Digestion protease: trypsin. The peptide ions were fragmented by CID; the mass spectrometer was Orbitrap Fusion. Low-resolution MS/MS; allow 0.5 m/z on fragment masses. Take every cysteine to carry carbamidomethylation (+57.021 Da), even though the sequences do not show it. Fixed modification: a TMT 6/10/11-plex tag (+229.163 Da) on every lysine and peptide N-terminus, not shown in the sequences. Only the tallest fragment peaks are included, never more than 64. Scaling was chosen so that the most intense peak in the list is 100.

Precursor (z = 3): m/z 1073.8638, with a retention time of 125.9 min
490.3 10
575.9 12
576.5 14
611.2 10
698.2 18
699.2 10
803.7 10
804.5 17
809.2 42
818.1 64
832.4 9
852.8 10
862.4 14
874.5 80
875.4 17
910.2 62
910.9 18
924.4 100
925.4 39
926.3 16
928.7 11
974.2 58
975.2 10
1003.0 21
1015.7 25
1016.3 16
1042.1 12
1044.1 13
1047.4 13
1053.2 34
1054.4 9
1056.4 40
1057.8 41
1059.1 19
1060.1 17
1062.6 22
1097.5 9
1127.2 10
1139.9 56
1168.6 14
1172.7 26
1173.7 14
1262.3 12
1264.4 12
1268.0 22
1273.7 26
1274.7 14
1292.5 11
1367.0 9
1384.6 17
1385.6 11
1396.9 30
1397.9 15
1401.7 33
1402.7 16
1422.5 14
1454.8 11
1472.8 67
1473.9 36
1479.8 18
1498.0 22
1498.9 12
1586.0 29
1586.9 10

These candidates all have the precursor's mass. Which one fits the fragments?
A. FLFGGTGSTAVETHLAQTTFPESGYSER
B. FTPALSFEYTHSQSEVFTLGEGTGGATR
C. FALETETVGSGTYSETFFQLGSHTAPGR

Answer: A (FLFGGTGSTAVETHLAQTTFPESGYSER).

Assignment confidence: 99%
Assigned peaks: 490.3 (b2+), 611.2 (y5+), 809.2 (b14-H2O++), 818.1 (b14++), 874.5 (b15++), 910.2 (b16++), 924.4 (y8+), 925.4 (y8+ 13C), 974.2 (b17++), 1015.7 (b18-H2O++), 1139.9 (b20-H2O++), 1168.6 (b10+), 1172.7 (y10+), 1173.7 (y10+ 13C), 1268.0 (b11+), 1273.7 (y11+), 1274.7 (y11+ 13C), 1292.5 (y25++), 1396.9 (b12+), 1397.9 (b12+ 13C), 1401.7 (y12+), 1402.7 (y12+ 13C), 1422.5 (y27++), 1454.8 (y13-H2O+), 1472.8 (y13+), 1473.9 (y13+ 13C), 1479.8 (b13-H2O+), 1498.0 (b13+), 1498.9 (b13+ 13C), 1586.0 (y14+), 1586.9 (y14+ 13C)